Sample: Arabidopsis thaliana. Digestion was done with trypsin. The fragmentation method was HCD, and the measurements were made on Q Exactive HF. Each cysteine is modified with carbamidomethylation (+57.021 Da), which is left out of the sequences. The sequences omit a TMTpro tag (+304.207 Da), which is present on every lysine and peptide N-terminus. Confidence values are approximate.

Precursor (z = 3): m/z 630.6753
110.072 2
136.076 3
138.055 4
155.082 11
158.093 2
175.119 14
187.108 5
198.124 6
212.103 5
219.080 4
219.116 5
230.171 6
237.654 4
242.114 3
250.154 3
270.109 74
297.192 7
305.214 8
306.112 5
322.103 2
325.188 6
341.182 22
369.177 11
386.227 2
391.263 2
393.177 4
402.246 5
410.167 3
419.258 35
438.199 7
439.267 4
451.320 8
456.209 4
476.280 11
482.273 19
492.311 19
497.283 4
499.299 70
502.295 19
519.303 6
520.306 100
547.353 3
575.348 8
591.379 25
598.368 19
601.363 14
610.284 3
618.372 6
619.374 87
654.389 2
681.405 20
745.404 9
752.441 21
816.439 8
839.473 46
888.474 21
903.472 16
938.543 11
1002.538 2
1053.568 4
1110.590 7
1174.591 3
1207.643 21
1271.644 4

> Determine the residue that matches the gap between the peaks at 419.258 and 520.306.
The separation is 101.048, consistent with threonine (T) at residue mass 101.048.

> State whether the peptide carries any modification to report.
Yes, the peptide is modified: oxidation on M10.

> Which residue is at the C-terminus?
It is arginine (R).

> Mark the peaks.
175.119 y1; 402.246 y4; 499.299 y5; 250.154 y5²⁺; 598.368 y6; 745.404 y7; 816.439 y8; 903.472 y9; 1002.538 y10; 1174.591 y12; 1271.644 y13; 419.258 b1; 520.306 b2; 619.374 b3; 888.474 b6; 158.093 y1-NH3; 482.273 y5-NH3; 681.405 y7-CH4SO; 752.441 y8-CH4SO; 839.473 y9-CH4SO; 938.543 y10-CH4SO; 1053.568 y11-CH4SO; 1110.590 y12-CH4SO; 1207.643 y13-CH4SO; 502.295 b2-H2O; 601.363 b3-H2O; 391.263 a1; 492.311 a2; 591.379 a3; 155.082 internal PG; 187.108 internal VS; 212.103 internal PGG; 219.080 internal AM(ox); 270.109 internal PGD; 306.112 internal SAM(ox); 325.188 internal PGGI; 369.177 internal VPGD; 456.209 internal PGDVS; 305.214 intact tag

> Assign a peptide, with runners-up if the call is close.
NTVPGDVSAM(ox)VPGGIR
Confidence: firm

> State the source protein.
Serine hydroxymethyltransferase 1, mitochondrial (SHM1, Q9SZJ5), residues 415 to 430; the same sequence is also encoded elsewhere (other genes: 4).

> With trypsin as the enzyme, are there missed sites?
No site was missed.

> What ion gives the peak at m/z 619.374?
m/z: 619.374 | Ion: b3 | Description: the first 3 residues (NTV), charge 1+